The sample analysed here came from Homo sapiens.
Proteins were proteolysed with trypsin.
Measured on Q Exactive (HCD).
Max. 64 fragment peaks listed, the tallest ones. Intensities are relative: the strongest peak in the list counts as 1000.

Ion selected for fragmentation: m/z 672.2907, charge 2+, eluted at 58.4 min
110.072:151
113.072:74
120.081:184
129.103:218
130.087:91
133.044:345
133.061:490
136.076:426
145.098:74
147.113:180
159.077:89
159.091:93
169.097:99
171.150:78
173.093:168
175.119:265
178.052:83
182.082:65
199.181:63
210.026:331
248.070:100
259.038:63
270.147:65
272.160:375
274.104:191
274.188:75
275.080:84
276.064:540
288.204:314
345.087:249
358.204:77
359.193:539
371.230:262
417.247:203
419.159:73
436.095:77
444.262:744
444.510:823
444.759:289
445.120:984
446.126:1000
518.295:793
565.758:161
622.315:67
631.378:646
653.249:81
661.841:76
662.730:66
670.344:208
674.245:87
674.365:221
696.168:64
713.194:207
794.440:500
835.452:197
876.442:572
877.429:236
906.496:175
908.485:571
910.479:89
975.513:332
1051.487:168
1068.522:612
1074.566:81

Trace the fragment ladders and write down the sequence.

A neutral mass of 1342.567 Da follows from the precursor at m/z 672.2907 with charge 2+.

y ladder from the C-terminus, baseline water + proton = 19.018:
y1 175.119: +156.101 = R
y2 288.204: +113.085 = L/I
y3 417.247: +129.043 = E
y4 518.295: +101.048 = T
y5 631.378: +113.083 = L/I
y6 794.440: +163.062 = Y
y7 908.485: +114.045 = N
y8 1068.522: +160.037 = C(+57.02)
MH+ exceeds the last y ion by 275.05, corresponding to possibly C(+57.02) + D (order not shown)

b series, read from the N-terminus, beginning at a proton (1.007):
b2 276.064: +275.057 = possibly C(+57.02) + D (order not shown)
b3 436.095: +160.031 = C(+57.02)
b5 713.194: +277.099 = possibly N + Y (order not shown)

Reading, N- to C-terminus: (275.057 Da)C[+57.0215]NYLTELR (unresolved stretches are given as masses). Mass does not tell L from I, so L stands for either.

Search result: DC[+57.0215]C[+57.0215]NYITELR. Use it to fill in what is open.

275.057 Da is DC[+57.0215], whose residues add up to 275.058.
Whole peptide: calculated 1342.565 Da, measured 1342.567.

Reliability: confident
Matched peaks: [(518.295, "y4"), (631.378, "y5"), (1068.522, "y8"), (908.485, "y7"), (276.064, "b2"), (794.440, "y6"), (136.076, "Y immonium"), (133.044, "C(cam) immonium"), (288.204, "y2"), (175.119, "y1"), (713.194, "b5"), (417.247, "y3"), (1051.487, "y8-17"), (248.070, "a2"), (436.095, "b3"), (696.168, "b5-17")]